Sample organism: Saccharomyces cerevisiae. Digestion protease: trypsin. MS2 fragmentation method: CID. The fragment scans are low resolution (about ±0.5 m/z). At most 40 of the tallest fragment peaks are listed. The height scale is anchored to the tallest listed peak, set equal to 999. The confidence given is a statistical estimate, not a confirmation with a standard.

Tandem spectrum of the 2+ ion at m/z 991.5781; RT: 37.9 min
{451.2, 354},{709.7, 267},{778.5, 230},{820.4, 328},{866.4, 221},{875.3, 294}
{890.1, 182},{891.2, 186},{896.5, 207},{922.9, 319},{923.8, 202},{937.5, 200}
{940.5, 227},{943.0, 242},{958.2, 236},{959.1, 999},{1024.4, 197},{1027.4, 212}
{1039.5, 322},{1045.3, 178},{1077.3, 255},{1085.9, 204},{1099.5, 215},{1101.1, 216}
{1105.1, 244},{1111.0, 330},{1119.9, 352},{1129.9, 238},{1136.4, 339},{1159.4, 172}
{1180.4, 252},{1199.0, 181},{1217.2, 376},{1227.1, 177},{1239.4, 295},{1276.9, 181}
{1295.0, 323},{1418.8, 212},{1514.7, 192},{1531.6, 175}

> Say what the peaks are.
451.2 y1, 940.5 b5-18, 1027.4 b6-18, 1418.8 b9, 937.5 y5, 1024.4 y6, 1514.7 y10, 1045.3 b6, 1531.6 b10

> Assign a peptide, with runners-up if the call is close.
[+304.2054]-YLETFSPYLLK[+304.2054] - 98%

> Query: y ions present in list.
y1, y5, y6 and y10.

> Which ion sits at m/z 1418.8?
At m/z 1418.8: b9, corresponding to the first 9 residues (YLETFSPYL), charge 1+.

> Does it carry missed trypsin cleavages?
No missed cleavages.